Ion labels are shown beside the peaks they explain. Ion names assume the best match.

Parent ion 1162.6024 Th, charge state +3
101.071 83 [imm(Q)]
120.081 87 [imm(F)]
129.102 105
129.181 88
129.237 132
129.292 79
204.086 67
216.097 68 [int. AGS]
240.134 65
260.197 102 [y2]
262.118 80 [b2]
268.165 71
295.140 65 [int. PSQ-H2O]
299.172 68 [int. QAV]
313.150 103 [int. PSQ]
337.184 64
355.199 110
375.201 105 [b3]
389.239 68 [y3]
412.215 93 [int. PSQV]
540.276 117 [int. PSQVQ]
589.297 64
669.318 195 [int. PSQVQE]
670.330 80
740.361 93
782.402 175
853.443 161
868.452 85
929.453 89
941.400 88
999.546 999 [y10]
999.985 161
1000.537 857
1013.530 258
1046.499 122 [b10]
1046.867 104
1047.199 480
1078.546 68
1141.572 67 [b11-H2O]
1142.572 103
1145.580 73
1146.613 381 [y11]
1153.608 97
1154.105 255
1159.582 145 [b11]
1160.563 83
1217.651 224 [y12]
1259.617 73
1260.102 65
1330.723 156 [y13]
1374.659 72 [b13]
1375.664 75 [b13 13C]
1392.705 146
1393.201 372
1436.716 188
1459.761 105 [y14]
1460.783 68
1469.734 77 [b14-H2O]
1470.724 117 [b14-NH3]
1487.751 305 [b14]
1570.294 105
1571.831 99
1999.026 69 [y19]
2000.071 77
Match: NFLAGSQDNVISQIPSQVQELAFPGSAQAVEKL (90%)
Theoretical neutral mass: 3484.7838 Da
Precursor error: +0.4 ppm
Matched intensity: 44%
Backbone bonds with an ion: 13 of 32
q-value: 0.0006
Termini: one end was not made by the enzyme
Order taken from the database: N1-F2, A4-V10, S12-Q13, P15-Q19, P24-V30, K32-L33

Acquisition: Proteolysis was carried out with trypsin. Recorded with HCD fragmentation (instrument: Orbitrap Exploris 480).